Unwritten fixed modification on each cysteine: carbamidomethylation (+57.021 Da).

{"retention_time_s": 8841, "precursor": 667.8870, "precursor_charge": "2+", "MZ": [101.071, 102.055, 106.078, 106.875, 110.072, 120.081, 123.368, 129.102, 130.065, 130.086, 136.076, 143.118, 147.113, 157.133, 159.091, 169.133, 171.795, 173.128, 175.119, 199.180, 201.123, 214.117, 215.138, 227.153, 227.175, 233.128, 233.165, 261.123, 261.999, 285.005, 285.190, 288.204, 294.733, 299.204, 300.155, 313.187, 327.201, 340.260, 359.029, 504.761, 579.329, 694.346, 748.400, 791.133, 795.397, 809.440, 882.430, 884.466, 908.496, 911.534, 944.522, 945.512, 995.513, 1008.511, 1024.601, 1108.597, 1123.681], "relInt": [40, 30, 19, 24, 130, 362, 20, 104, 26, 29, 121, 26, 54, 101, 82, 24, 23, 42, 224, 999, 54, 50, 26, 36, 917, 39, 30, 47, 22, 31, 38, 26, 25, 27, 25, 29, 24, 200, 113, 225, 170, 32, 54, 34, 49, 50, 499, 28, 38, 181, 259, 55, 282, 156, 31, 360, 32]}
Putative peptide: LILISTN[+0.9840]GSFIR
Assignment confidence: 0.99
Chemical formula: C61H103N15O18 | Calculated mass: 1333.7606 Da | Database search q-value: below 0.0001 | From protein: WD repeat-containing protein 82 (WDR82, Q6UXN9) | Measured neutral mass: 1333.759 Da
Explained peaks:
| m/z | ion |
|---|---|
| 175.12 | y1 |
| 288.20 | y2 |
| 579.33 | y5 |
| 694.35 | y6 |
| 795.40 | y7 |
| 882.43 | y8 |
| 995.51 | y9 |
| 1108.60 | y10 |
| 227.18 | b2 |
| 340.26 | b3 |
| 199.18 | a2 |
| 173.13 | int(IS-CO) |
| 201.12 | int(IS) |
| 120.08 | immonium F |

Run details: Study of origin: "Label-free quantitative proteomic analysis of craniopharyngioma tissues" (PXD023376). Species: Homo sapiens. Recorded for this sample: material: tumor tissue; clinical group: adamantinomatous craniopharyngioma. The proteins were cleaved with trypsin. Instrument: Q Exactive Plus (fragmentation by HCD).